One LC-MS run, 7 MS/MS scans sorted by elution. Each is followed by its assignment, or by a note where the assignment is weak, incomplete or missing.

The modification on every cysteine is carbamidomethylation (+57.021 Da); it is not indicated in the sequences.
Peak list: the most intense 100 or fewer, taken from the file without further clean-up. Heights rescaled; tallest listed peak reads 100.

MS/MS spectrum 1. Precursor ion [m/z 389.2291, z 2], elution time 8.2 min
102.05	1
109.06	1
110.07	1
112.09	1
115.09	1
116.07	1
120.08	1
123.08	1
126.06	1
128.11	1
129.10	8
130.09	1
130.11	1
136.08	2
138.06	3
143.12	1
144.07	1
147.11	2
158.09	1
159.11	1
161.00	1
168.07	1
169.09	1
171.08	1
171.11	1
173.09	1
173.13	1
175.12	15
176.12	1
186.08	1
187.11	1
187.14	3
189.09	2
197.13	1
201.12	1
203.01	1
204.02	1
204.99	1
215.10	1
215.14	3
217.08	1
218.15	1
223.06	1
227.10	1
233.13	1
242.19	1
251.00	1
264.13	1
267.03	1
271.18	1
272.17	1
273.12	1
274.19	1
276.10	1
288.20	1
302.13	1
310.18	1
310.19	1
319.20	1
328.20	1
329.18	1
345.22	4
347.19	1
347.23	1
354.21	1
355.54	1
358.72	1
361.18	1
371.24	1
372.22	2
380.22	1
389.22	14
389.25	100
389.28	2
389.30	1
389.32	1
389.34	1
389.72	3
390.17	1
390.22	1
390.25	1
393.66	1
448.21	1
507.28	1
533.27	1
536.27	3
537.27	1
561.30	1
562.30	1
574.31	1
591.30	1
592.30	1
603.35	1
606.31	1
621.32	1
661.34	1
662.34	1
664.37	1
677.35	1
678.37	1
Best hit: no reliable match

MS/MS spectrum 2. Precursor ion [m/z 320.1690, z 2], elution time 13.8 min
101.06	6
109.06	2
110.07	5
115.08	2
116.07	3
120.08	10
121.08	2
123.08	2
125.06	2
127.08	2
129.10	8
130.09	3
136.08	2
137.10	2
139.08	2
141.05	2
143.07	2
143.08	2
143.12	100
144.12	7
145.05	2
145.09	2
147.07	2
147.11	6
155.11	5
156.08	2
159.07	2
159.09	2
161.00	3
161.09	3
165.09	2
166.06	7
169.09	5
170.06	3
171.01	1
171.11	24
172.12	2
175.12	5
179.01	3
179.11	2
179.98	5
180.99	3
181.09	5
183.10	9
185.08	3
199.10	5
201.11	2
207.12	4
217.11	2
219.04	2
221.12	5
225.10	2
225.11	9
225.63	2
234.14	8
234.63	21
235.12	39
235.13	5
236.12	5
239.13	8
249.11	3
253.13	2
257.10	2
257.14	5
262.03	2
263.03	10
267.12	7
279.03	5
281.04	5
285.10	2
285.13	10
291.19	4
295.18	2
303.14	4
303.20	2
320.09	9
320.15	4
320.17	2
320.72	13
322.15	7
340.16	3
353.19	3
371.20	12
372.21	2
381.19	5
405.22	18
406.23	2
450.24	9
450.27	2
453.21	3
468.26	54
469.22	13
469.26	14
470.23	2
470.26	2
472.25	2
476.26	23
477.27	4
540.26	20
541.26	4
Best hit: no peptide assigned

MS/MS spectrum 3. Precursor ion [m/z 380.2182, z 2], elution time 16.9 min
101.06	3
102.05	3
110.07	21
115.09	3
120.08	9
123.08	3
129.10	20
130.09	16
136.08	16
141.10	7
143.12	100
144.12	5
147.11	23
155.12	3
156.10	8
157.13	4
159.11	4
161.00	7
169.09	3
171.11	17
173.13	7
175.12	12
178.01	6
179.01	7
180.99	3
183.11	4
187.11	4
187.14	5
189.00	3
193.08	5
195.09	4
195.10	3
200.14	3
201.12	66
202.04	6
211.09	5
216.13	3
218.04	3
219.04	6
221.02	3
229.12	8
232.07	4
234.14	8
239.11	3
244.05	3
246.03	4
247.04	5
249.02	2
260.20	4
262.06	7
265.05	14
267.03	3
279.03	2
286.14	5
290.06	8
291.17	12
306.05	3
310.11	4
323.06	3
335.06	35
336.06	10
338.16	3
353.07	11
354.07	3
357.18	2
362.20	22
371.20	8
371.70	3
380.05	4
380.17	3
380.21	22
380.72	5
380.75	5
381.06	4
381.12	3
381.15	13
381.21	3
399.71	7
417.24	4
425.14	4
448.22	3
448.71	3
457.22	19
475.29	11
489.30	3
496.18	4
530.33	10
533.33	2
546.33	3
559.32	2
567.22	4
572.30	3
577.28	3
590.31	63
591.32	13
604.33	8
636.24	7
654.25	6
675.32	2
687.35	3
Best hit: no reliable match

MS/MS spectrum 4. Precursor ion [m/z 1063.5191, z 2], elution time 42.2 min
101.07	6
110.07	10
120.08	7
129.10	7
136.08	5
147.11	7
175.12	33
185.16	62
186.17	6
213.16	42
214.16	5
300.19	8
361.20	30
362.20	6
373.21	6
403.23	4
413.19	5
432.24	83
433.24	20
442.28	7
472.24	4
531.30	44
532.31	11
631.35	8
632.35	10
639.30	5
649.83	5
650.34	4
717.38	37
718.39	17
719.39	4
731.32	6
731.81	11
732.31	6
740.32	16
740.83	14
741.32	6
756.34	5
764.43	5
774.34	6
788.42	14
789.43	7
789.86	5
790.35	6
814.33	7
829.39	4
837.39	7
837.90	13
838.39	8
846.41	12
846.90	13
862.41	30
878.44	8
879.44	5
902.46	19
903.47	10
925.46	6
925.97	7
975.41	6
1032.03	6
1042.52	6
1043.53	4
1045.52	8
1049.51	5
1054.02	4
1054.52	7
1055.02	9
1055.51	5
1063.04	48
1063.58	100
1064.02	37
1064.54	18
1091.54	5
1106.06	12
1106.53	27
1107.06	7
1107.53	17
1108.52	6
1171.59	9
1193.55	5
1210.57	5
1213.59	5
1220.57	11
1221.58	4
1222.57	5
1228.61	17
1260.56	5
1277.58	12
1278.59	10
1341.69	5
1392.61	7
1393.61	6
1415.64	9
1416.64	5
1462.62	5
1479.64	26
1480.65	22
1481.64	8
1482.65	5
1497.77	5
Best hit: unassigned

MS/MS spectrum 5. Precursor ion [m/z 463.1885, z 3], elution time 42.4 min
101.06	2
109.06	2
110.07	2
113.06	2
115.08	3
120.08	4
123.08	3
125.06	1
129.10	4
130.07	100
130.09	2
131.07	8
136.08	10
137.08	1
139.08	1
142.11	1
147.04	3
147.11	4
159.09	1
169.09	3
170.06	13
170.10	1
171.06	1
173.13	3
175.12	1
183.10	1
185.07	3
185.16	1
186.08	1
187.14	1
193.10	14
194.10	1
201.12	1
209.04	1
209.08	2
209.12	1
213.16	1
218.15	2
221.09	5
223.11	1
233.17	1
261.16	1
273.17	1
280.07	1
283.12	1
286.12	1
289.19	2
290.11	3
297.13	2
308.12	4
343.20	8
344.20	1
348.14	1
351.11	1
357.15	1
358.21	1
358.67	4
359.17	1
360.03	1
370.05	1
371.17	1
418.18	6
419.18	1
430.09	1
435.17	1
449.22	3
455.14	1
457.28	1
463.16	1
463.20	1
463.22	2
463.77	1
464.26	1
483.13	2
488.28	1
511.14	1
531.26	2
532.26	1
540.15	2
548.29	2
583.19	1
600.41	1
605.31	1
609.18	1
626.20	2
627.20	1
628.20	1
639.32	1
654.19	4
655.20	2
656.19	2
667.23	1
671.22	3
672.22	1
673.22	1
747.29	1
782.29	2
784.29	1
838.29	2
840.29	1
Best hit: not identified

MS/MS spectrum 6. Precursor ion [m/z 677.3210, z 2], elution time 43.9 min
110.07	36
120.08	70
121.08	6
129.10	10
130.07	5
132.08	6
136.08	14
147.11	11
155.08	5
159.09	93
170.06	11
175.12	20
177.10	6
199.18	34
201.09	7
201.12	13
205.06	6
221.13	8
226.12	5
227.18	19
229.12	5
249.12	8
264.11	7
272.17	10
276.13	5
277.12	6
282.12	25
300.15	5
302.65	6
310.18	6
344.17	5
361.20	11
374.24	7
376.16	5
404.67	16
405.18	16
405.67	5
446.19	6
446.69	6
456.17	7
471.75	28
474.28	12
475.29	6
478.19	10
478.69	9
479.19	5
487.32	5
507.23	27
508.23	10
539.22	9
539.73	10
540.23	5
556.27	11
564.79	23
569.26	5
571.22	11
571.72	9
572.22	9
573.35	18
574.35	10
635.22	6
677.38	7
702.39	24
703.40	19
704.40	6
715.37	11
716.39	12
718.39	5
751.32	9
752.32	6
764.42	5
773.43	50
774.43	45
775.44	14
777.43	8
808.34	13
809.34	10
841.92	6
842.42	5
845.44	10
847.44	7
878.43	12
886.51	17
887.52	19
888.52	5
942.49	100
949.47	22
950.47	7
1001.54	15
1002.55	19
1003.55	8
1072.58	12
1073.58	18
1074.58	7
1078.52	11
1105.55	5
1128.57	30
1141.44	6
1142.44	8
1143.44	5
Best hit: unidentified
A peptide near this m/z would explain some peaks: SGHPGAPM(ox)GM(ox)ADIAEVLWR [z=3] - y1 at 175.12, b3 at 282.12, y2 at 361.20, y3 at 474.28, b6 at 507.23, y4 at 573.35, y5 at 702.39, b8 at 751.32, y6 at 773.43, b9 at 808.34, y7 at 886.51, y8 at 1001.54, y9 at 1072.58, b12 at 1141.44

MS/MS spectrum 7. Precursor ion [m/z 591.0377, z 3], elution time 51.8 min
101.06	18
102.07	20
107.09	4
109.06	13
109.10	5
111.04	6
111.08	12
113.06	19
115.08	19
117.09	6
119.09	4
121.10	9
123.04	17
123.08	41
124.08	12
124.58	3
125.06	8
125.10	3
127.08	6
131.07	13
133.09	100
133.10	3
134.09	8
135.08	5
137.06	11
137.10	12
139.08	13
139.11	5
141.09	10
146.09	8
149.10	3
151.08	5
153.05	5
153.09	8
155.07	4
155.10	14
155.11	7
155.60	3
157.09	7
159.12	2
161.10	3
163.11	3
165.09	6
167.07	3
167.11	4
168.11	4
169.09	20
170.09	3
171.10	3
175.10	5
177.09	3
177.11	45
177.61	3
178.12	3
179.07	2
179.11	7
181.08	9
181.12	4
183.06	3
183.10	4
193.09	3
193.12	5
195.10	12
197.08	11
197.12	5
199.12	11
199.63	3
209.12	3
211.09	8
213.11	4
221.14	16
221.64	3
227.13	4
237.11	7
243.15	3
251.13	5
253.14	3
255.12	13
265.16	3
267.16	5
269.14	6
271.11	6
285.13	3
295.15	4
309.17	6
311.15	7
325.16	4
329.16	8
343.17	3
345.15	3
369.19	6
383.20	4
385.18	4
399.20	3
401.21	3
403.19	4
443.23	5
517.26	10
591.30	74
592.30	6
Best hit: unidentified

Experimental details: Digestion was done with trypsin. These are HCD spectra acquired on Orbitrap Exploris 480.